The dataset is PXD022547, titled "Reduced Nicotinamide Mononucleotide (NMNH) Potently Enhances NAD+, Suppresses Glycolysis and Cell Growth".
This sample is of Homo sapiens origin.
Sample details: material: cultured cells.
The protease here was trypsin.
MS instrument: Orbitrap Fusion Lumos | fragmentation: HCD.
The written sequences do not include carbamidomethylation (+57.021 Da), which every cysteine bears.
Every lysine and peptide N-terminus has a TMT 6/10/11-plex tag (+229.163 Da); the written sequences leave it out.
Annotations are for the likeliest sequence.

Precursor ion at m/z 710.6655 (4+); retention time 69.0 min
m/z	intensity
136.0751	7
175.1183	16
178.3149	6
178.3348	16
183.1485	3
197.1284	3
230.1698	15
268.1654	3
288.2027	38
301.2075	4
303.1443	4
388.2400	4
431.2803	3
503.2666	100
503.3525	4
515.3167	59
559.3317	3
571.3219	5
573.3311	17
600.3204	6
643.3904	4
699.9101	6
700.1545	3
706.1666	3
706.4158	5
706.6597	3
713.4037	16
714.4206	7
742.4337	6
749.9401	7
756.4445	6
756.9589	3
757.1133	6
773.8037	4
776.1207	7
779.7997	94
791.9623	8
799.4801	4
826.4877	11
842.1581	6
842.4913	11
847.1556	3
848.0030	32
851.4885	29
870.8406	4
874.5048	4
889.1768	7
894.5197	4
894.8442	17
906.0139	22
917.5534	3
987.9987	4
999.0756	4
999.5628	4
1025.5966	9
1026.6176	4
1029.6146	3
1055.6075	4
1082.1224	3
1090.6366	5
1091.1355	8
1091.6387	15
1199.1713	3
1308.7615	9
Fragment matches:
y1+: 175.1183
y2+: 288.2027
y5+: 571.3219
y7+: 1029.6146
y7++: 515.3167
y11++: 714.4206
y12++: 749.9401
y13++: 799.4801
y14++: 848.0030
y19+++: 779.7997
y21+++: 847.1556
b1+: 301.2075
b2+: 388.2400
b3+: 503.2666
b4+: 600.3204
b5+: 713.4037
b6+: 826.4877
b8++: 573.3311
b12++: 756.4445
b13++: 791.9623
b15++: 906.0139
b17+++: 757.1133
b18+++: 776.1207
b20+++: 851.4885
b21+++: 889.1768
y16-NH3++: 999.0756
y17-NH3++: 1055.6075
p-H2O++++: 706.1666
p-NH3++++: 706.4158
int. PV: 197.1284
int. PVA: 268.1654
int. PILYR: 643.3904
imm(Y): 136.0751
tag ion: 230.1698
Top hit: ASDPILYRPVAVALDTKGPEIR
P(correct): 0.99
Modified residues: only the fixed ones | Elemental formula: C123[13C]8H217N31[15N]2O36 | Calculated monoisotopic mass: 2838.6373 Da | Intensity explained: 76% | Bond coverage: 17 of 21 | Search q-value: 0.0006 | From protein: Pyruvate kinase PKM (PKM, P14618) | Location: 99-120 | Protein's organism: Homo sapiens | Order not fixed by the main ion series: Y7-R8, L14-D15, T16-K17, P19-E20